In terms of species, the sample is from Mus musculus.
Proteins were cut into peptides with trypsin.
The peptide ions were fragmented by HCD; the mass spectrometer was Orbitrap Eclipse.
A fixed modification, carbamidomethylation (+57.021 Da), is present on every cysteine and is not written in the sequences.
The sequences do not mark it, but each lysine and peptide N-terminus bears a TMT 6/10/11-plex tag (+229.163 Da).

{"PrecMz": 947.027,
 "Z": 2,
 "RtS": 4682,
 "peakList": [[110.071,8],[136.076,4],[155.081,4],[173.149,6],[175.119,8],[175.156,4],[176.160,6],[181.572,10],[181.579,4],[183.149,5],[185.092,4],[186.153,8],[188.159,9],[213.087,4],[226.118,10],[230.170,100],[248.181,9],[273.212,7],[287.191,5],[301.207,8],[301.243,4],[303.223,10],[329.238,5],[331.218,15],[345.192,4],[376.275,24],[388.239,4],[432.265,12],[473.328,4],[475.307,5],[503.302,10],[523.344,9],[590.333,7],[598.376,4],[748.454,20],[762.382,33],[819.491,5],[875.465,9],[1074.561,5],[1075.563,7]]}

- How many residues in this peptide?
  It contains 15 residues.

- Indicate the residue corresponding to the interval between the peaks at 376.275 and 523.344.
  The step is 147.069; phenylalanine (F) has residue mass 147.068 and matches it.

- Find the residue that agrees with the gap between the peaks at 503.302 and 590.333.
  Here the gap is 87.031, a match for serine (S) with its residue mass of 87.032.

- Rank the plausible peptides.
  TTASGDLAQAPGAFK, 0.99

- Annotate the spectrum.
  230.170 cleaved tag; 762.382 b6; 376.275 y1; 748.454 y5; 331.218 b1; 432.265 b2; 226.118 APG internal; 503.302 b3; 303.223 a1; 875.465 b7; 523.344 y2; 590.333 b4; 819.491 y6; 1074.561 b9; 475.307 a3

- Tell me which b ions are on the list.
  b1, b2, b3, b4, b6, b7 and b9.

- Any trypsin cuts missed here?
  The peptide contains none.